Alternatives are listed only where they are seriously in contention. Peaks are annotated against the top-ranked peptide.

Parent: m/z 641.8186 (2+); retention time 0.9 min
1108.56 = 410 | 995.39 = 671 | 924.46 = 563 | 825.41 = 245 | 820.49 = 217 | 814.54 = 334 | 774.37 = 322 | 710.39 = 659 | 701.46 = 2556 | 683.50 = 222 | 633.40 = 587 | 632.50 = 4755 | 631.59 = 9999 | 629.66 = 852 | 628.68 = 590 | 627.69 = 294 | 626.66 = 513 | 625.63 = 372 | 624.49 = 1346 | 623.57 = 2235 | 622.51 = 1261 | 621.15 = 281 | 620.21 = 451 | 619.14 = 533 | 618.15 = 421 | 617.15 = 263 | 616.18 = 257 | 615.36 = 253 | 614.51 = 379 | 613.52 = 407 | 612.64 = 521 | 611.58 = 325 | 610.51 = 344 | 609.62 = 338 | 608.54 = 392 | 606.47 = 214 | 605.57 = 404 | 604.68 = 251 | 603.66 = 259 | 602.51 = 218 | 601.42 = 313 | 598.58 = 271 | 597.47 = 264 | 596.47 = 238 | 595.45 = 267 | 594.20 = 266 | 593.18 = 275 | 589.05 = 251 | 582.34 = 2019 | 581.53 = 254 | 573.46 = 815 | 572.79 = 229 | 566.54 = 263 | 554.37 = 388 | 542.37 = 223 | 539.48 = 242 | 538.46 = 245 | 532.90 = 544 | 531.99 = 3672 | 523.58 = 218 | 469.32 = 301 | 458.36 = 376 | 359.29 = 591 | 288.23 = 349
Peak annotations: 288.23 = y2 | 359.29 = y3 | 458.36 = y4 | 469.32 = b4 | 554.37 = a5 | 573.46 = y5 | 582.34 = b5 | 683.50 = y7-18 | 701.46 = y7 | 710.39 = b7 | 814.54 = y8 | 825.41 = b8 | 924.46 = b9 | 1108.56 = b11
Sequence: [Gln->pyro-Glu]-QENNLGADVALR (confidence 99%)
Modified residues: cyclisation to pyroglutamate on the N-terminus | Chemical formula: C53H87N17O20 | Theoretical neutral mass: 1281.6313 Da | Precursor error: -6.8 ppm | Backbone bonds with an ion: 7 of 11 | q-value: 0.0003 | Measured neutral mass: 1281.623 Da | Stretches of unproven order: Q1-N4, G6-A7

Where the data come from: The sample was digested using trypsin. Data acquired on LTQ Orbitrap Velos. Fragments were measured at unit resolution, so match them within 0.5 m/z.